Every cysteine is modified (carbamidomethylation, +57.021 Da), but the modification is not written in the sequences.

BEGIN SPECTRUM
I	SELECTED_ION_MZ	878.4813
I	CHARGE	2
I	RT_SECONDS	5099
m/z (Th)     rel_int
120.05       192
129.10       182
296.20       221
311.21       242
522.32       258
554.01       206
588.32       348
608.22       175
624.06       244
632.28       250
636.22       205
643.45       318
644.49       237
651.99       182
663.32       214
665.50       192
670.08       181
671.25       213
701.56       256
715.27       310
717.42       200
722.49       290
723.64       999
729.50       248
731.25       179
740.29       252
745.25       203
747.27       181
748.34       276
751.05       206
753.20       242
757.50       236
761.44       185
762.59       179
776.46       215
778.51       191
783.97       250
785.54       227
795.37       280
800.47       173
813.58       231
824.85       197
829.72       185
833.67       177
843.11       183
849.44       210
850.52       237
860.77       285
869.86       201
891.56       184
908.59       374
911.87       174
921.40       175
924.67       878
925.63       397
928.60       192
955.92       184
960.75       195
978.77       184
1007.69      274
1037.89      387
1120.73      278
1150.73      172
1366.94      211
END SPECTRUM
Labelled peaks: y5 643.45 | y8 +PAL 924.67 | y9 +L 1037.89 | y10 +L 1150.73 | y13(2+) +PPT 723.64 | b3 +(pyro)-QAQ 311.21 | b6-18 588.32 | b7-18 701.56 | prec-18(2+) 869.86 | immonium F 120.05 | y8 iso1 925.63
Best match: (pyro)-QAQPPTLLPALPHSFR
Confidence: probable
Mods: cyclisation to pyroglutamate on the N-terminus
Calculated monoisotopic mass: 1754.9468 Da
Intensity explained: 27%
Bonds covered: 5 of 15
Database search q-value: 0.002
Protein: Transmembrane protein (TGME49_232260, A0A125YGI5)
Position in protein: 110-125
Taxon: Toxoplasma gondii
Neutral mass: 1754.948 Da

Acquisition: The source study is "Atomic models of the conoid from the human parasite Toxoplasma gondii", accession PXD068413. Derived from Toxoplasma gondii. Peptides were generated by digestion with trypsin. Measured on Orbitrap Eclipse. Fragment tolerance: 0.5 m/z.